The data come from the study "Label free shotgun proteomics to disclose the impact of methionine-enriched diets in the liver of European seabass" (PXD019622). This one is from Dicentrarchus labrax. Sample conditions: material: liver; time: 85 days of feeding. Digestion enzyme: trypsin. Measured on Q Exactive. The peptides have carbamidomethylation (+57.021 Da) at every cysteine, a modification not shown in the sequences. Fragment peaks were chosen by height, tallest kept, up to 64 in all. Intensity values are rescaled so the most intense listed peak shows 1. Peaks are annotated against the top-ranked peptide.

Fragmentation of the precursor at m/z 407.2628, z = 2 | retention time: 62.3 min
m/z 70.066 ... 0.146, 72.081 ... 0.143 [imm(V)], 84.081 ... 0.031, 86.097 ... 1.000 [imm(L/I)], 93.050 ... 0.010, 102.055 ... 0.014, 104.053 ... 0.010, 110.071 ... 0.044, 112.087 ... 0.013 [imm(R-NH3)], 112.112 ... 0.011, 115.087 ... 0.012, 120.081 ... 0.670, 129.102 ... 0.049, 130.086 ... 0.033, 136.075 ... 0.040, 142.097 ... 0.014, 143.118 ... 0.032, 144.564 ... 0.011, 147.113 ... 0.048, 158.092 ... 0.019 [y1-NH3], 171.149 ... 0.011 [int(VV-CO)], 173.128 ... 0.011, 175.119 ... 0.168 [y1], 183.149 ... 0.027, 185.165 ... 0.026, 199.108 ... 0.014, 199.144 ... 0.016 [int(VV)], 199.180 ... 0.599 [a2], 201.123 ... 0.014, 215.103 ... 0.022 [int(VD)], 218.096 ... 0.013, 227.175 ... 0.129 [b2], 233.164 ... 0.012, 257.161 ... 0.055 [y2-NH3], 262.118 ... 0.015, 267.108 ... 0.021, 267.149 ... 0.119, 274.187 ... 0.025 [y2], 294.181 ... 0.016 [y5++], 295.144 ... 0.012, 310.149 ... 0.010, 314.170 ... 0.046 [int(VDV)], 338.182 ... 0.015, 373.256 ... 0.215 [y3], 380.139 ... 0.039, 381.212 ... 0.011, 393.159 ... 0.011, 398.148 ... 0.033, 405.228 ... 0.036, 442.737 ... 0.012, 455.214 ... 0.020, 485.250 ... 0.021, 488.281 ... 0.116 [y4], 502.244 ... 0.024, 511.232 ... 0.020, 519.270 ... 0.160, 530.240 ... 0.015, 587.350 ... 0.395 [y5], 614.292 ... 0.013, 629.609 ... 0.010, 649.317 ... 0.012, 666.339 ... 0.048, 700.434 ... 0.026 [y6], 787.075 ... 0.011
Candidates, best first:
#1 LIVDVVR [0.99]
Mods: none | Elemental formula: C37H68N10O10 | Monoisotopic mass: 812.5120 Da | Precursor error: -1.2 ppm | Protein: IQ motif containing GTPase activating protein 2 (iqgap2, A0A8C4IQQ0) | Position in protein: 1396-1402 | Protein's organism: Dicentrarchus labrax | Observed mass: 812.511 Da